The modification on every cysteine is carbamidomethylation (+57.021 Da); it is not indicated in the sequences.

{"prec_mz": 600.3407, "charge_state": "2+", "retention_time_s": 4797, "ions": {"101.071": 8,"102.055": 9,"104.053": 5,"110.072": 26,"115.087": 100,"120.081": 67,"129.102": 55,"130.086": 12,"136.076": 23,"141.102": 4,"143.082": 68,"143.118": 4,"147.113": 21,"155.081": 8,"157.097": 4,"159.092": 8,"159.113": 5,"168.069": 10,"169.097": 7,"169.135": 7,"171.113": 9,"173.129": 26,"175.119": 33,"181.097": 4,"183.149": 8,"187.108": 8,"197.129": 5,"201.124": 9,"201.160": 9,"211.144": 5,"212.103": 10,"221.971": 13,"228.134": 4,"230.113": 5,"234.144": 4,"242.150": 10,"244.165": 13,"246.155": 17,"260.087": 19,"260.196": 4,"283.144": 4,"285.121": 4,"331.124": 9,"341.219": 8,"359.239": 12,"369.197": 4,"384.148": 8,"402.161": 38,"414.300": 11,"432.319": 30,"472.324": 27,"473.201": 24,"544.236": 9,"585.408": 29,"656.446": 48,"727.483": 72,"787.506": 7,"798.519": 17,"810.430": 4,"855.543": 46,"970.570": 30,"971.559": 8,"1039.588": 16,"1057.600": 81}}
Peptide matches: {"[Carbamyl]-VSDGAAAILLAR": "very high, 99%"}
Modifications: carbamylation on the N-terminus | Theoretical neutral mass: 1198.6670 Da | Matched intensity: 59% | Taxon: Homo sapiens | Precursor neutral mass: 1198.667 Da | Residues whose order the peaks leave open: none
Ion assignments: 115.087 (a1); 143.082 (b1); 175.119 (y1); 212.103 (b2-18); 230.113 (b2); 246.155 (y2); 260.087 (internal SDG); 331.124 (internal SDGA); 359.239 (y3); 384.148 (b4-18); 402.161 (b4); 472.324 (y4); 473.201 (b5); 544.236 (b6); 585.408 (y5); 656.446 (y6); 727.483 (y7); 798.519 (y8); 855.543 (y9); 970.570 (y10); 1039.588 (y11-18); 1057.600 (y11)

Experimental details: organism=Homo sapiens. Conditions of this sample: material: liver tissue; method: LC-MS/MS, Q Exactive HF. Fragmentation | HCD.